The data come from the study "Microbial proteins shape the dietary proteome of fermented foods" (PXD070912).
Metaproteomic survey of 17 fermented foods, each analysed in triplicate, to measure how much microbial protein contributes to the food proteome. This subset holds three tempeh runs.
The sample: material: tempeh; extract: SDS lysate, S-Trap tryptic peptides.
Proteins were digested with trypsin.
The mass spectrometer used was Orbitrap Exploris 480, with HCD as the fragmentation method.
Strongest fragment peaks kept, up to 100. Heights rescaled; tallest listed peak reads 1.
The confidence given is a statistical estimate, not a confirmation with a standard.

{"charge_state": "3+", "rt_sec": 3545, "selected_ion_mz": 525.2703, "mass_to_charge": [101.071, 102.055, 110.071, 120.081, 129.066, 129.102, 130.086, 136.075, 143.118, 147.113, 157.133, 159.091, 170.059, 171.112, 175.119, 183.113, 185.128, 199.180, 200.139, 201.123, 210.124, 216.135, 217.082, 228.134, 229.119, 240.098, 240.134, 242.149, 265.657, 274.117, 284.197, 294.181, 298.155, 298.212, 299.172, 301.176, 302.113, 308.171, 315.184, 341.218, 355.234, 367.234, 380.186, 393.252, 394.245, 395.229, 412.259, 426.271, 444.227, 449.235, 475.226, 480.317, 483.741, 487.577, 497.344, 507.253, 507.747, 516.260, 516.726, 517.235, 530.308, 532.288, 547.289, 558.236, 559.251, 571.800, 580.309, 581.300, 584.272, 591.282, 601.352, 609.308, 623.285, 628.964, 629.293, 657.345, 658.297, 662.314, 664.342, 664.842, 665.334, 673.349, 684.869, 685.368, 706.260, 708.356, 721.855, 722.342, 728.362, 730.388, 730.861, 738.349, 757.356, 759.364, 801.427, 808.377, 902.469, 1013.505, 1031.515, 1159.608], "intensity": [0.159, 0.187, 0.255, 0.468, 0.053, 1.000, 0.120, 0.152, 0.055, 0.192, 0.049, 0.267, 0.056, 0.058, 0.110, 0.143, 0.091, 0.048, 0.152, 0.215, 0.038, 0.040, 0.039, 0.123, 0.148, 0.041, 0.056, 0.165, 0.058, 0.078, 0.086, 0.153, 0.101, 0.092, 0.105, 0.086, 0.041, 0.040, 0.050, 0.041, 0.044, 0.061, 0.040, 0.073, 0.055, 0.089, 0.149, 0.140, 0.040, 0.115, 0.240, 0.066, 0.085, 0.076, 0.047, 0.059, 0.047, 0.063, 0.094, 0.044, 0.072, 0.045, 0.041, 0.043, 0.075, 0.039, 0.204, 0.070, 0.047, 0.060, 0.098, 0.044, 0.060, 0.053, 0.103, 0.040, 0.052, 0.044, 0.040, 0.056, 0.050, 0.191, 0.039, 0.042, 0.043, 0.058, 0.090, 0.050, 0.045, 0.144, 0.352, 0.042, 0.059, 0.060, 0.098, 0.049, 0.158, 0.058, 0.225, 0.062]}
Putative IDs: {"IDWKETAEAHVFK": 0.99}
Mods: none | Elemental formula: C73H108N18O21 | Calculated mass: 1572.7936 Da | Precursor mass error: -2.9 ppm | Intensity explained: 57% | Bonds covered: 12 of 12 | Order taken from the database: none
Peak labels:
102.06 imm E
110.07 imm H
120.08 imm F
129.10 y(1)-18
130.09 y(1)-17
147.11 y(1)
159.09 imm W
201.12 a(2)
229.12 b(2)
265.66 y(4)^2+
274.12 internal DW-28
294.18 y(2)
301.18 y(5)^2+
302.11 internal DW
308.17 internal AHV
315.18 internal WK
393.25 y(3)
444.23 internal WKE
449.24 y(11)^3+
487.58 y(12)^3+
507.25 y(9)-18^2+
507.75 y(9)-17^2+
516.26 y(9)^2+
530.31 y(4)
559.25 internal DWKE
571.80 y(10)-17^2+
580.31 y(10)^2+
591.28 b(10)^2+
664.34 y(11)-18^2+
664.84 y(11)-18^2+ iso1
673.35 y(11)^2+
721.86 y(12)-18^2+
722.34 y(12)-17^2+
730.39 y(6)
730.86 y(12)^2+
801.43 y(7)
902.47 y(8)
1013.51 y(9)-18
1031.52 y(9)
1159.61 y(10)